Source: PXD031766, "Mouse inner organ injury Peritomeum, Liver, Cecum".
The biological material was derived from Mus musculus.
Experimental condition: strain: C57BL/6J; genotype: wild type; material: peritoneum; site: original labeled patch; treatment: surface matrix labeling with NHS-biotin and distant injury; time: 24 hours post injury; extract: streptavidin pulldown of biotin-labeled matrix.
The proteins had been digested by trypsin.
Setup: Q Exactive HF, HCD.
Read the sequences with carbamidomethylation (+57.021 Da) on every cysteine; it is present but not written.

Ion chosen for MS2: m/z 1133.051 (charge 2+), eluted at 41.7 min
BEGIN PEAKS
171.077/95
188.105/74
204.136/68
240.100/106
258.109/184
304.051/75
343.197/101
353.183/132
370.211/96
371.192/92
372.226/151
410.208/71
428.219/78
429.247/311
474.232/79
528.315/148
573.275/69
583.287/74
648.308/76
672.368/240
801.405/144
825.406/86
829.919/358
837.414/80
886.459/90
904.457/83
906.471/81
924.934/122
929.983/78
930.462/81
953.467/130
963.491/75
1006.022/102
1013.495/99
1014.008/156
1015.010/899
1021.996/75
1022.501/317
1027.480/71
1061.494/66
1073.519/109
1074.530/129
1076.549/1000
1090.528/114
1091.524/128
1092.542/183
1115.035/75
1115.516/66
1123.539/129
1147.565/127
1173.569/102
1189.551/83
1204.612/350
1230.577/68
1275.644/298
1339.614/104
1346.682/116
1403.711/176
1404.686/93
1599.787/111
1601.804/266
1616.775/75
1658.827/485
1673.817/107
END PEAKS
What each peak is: no ion series assigned
Assignment: none found